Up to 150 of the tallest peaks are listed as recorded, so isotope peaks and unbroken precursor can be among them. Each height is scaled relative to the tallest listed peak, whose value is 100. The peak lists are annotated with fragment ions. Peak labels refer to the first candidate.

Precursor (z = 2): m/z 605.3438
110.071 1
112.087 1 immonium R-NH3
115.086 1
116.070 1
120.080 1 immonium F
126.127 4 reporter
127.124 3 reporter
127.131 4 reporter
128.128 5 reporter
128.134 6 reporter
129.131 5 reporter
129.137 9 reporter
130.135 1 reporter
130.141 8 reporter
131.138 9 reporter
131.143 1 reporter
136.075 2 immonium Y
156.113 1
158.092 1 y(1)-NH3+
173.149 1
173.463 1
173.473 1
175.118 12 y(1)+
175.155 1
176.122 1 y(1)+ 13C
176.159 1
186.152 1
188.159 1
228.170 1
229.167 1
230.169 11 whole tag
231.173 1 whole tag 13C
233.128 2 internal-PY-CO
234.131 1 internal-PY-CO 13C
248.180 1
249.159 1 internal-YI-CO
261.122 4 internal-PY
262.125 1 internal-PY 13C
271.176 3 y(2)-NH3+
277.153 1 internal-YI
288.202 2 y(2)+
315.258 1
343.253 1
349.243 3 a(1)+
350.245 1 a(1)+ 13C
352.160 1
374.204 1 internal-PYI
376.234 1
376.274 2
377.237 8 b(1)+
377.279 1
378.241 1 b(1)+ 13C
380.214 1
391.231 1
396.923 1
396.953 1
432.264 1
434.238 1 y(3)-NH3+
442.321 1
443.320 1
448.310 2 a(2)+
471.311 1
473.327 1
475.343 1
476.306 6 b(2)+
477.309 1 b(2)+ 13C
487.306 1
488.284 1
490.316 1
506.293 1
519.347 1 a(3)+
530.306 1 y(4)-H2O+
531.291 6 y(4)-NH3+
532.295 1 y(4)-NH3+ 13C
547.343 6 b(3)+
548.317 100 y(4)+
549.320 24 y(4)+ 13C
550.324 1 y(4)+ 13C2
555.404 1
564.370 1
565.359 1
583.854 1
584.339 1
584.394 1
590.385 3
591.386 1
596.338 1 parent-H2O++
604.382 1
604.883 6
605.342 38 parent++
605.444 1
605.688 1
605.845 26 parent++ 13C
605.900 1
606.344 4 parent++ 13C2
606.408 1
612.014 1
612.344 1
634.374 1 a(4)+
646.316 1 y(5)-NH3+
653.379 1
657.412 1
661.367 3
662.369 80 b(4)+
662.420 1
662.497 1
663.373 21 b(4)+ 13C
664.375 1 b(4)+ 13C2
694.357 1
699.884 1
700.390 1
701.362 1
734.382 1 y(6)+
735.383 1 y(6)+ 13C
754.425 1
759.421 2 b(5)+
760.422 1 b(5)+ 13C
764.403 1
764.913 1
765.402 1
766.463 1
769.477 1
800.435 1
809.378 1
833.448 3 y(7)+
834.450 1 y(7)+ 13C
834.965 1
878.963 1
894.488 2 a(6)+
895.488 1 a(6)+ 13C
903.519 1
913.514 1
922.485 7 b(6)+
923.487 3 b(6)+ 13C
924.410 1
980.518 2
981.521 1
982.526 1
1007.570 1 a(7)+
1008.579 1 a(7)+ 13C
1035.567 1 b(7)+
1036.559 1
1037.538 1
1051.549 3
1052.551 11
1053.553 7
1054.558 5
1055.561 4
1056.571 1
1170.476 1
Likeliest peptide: [TMT6plex]-FVADPYIR
Confidence: near certain
Chemical formula: C55[13C]4H89N12[15N]O14; Precursor error: -2.1 ppm; Explained intensity: 84%; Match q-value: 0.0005; Species: Chaetomium thermophilum; Neutral mass: 1208.673 Da; Residues the ladder does not order: none

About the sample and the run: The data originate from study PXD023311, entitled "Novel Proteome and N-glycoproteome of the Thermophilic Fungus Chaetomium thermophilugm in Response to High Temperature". Taxonomy: Thermochaetoides thermophila. The sample: strain: CGMCC 3.17990; material: mycelium; medium: CCM medium; time: 3 days growth; temperature: 30, 50 and 55 °C mixed in one TMT set; fraction: 12. Digestion was done with trypsin. For these measurements the instrument was Q Exactive Plus and fragmentation was done by HCD.